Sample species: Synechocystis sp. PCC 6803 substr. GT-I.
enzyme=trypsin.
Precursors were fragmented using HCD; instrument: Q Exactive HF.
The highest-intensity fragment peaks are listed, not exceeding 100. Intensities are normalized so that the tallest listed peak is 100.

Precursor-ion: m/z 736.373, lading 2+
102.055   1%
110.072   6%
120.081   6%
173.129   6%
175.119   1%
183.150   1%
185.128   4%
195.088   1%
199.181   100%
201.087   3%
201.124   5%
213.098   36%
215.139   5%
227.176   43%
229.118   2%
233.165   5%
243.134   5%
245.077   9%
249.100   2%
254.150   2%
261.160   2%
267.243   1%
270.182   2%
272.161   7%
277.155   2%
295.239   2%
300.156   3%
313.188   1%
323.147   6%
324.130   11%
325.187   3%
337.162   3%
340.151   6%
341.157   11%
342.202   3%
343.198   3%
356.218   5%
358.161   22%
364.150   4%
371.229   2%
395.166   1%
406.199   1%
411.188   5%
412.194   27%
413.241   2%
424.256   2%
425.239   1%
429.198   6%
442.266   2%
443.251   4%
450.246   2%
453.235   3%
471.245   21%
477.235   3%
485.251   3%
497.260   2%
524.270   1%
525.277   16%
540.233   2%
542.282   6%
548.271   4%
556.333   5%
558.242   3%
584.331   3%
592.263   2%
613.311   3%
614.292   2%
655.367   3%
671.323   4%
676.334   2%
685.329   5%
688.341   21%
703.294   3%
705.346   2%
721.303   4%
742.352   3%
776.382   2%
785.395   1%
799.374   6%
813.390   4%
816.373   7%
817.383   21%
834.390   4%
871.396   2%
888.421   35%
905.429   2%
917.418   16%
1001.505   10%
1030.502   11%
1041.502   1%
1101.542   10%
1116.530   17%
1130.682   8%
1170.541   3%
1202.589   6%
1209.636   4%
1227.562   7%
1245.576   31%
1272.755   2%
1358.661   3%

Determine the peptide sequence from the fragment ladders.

A precursor at m/z 736.373 with charge 2+ means a neutral mass of 1470.731 Da.

y series, read from the C-terminus, beginning at water plus a proton (19.018):
y2 213.098: +194.080 = a gap that could be G + H
y3 341.157: +128.059 = Q
y4 412.194: +71.037 = A
y5 525.277: +113.083 = L/I
y6 688.341: +163.064 = Y
y7 817.383: +129.042 = E
y8 888.421: +71.038 = A
y9 1001.505: +113.084 = L/I
y10 1116.530: +115.025 = D
y11 1245.576: +129.046 = E
y12 1358.661: +113.085 = L/I
What is left from the last y ion to MH+: 113.08 = L/I

b series, read from the N-terminus, starting from a proton (1.007):
b2 227.176: +226.169 = possibly L/I + L/I
b3 356.218: +129.042 = E
b4 471.245: +115.027 = D
b5 584.331: +113.086 = L/I
b6 655.367: +71.036 = A

These singly charged ions give only part of the sequence: LLEDLAEYLAQ[194.080 Da]. Each L may be isoleucine.

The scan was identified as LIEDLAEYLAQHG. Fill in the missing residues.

194.080 = HG (calculated 194.080)
The whole peptide comes to 1470.735 Da, against 1470.731 measured.

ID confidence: 0.99
Marked peaks: 102.06 is immonium E, 110.07 is immonium H, 185.13 is LA internal, 195.09 is y2-H2O, 199.18 is a2, 201.09 is AE internal, 201.12 is DL-CO internal, 213.10 is y2, 215.14 is IE-CO internal, 227.18 is b2, 229.12 is DL internal, 243.13 is IE internal, 245.08 is ED internal, 277.16 is YL internal, 300.16 is DLA internal, 313.19 is LAQ internal, 323.15 is y3-H2O, 324.13 is y3-NH3, 337.16 is AQH internal, 340.15 is IED-H2O internal, 341.16 is y3, 356.22 is b3, 358.16 is IED internal, 364.15 is AEY internal, 395.17 is y4-NH3, 406.20 is EYL internal, 412.19 is y4, 429.20 is EDLA internal, 443.25 is a4, 450.25 is LAQH internal, 453.24 is b4-H2O, 471.25 is b4, 477.24 is LAEY internal, 525.28 is y5, 556.33 is a5, 584.33 is b5, 655.37 is b6, 688.34 is y6, 799.37 is y7-H2O, 817.38 is y7, 871.40 is y8-NH3, 888.42 is y8, 1001.51 is y9, 1116.53 is y10, 1227.56 is y11-H2O, 1245.58 is y11, 1358.66 is y12